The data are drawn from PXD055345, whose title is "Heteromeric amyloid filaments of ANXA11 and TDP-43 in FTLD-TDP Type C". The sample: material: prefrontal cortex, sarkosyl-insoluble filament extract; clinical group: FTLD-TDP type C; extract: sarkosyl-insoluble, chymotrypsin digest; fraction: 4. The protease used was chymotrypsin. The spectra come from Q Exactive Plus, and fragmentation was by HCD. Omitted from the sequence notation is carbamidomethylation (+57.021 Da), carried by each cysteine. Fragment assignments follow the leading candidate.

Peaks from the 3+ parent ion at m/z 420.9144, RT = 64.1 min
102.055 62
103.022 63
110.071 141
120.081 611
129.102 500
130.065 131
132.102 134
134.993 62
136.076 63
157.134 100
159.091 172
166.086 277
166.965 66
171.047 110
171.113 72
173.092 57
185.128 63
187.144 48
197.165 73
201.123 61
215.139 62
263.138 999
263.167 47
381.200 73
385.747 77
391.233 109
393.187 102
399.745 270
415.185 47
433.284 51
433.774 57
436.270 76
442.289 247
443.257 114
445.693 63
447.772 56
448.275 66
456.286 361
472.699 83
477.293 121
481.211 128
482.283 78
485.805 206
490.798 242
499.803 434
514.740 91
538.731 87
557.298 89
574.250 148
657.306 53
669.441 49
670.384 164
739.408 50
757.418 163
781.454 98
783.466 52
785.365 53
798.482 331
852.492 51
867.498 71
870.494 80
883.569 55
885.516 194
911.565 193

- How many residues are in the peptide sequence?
  Number of residues: 11.

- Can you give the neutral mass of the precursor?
  1259.721 Da; that is (m/z − 1.00728) times 3.

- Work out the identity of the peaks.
  y2 = 263.138 | F immonium = 120.081 | b9++ = 499.803 | b8++ = 456.286 | b7 = 798.482 | y1 = 166.086 | b7++ = 399.745 | b9-H2O++ = 490.798 | b8 = 911.565 | b7-NH3++ = 391.233 | b7-NH3 = 781.454 | E immonium = 102.055 | int(LS) = 201.123 | int(TA) = 173.092 | b8-NH3++ = 447.772 | a8 = 883.569 | b6 = 669.441

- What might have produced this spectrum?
    KIVRTAELSPF - 99%

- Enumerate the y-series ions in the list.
  y1 and y2.

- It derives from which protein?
  55 kDa erythrocyte membrane protein (MPP1, Q00013), residues 386 to 396.